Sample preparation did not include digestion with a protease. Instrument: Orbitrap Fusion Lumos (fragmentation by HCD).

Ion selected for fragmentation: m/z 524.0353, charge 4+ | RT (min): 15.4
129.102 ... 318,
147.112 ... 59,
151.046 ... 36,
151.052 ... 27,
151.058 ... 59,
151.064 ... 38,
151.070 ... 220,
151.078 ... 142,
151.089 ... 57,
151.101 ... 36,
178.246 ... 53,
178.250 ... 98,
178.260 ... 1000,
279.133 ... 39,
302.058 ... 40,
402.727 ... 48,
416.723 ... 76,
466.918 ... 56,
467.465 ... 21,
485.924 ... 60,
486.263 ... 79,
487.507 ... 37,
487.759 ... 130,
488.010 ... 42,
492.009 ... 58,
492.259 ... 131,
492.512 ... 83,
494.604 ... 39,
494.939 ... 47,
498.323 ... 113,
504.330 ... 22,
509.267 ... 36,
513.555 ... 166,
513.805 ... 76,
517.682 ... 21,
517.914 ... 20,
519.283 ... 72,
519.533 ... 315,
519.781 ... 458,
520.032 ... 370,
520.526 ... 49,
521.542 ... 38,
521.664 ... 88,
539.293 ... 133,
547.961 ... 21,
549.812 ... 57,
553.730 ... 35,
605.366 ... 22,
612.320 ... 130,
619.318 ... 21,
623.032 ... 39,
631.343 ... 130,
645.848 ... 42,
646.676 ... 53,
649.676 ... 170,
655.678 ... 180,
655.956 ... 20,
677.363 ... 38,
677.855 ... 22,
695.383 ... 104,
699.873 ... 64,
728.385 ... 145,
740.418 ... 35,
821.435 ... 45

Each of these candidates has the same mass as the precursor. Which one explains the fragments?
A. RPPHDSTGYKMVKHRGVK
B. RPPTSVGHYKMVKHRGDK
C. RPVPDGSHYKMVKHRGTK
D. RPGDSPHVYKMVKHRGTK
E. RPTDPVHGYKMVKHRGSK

Choose B, RPPTSVGHYKMVKHRGDK. The b and y ion matches total 2 for A, 17 for B, 2 for C, 2 for D and 3 for E.

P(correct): 99%
Identified fragments:
y1-H2O: 129.102
y1: 147.112
y3-H2O++: 151.078
b8++: 416.723
y11+++: 466.918
y12+++: 485.924
b13+++: 494.604
b13+++ 13C: 494.939
p-H2O++++: 519.533
p-NH3++++: 519.781
p-NH3++++ 13C: 520.032
b5: 539.293
y14+++: 547.961
y9++: 549.812
y5: 612.320
b11-NH3++: 619.318
y10++: 631.343
b17+++: 649.676
b12++: 677.363
b7: 695.383
y11++: 699.873
y12++: 728.385
y6: 740.418
y14++: 821.435